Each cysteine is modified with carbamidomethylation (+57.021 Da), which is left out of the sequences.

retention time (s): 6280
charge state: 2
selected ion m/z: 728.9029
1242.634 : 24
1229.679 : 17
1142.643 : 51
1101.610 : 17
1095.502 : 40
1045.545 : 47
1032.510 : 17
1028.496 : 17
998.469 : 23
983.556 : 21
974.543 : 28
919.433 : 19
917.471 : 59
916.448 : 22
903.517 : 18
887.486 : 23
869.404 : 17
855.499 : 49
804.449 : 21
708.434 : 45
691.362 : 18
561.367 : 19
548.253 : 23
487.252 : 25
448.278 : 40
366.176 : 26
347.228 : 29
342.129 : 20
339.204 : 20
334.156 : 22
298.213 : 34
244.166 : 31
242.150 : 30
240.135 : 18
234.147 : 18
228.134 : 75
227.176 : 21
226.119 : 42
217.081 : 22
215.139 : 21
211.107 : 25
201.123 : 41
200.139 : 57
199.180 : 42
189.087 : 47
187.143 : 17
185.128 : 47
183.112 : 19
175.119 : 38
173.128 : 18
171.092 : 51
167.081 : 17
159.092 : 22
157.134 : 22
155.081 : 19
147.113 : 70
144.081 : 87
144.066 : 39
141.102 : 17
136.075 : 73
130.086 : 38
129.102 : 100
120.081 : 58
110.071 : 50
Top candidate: NLSPAAVINLTSEK (secure, 99%)
Mods: none | Chemical formula: C63H109N17O22 | Calculated mass: 1455.7933 Da | Precursor mass error: -1.4 ppm | Cleavages seen: 7 of 13 | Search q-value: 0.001 | Protein match: Amyloid beta precursor protein binding family B member 2 (Apbb2, Q9DBR4) | Location: 121-134 | Protein's organism: Mus musculus | Observed mass: 1455.791 Da
Marked peaks:
m/z 129.102: y1-H2O
m/z 130.086: y1-NH3
m/z 147.113: y1
m/z 200.139: a2
m/z 211.107: b2-NH3
m/z 228.134: b2
m/z 691.362: y6
m/z 804.449: y7
m/z 903.517: y8
m/z 974.543: y9
m/z 1142.643: y11
m/z 1229.679: y12

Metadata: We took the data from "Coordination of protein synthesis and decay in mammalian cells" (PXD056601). The sample was sourced from Mus musculus. Proteolytic enzyme: trypsin. Acquisition details: instrument Orbitrap Exploris 480, fragmentation HCD.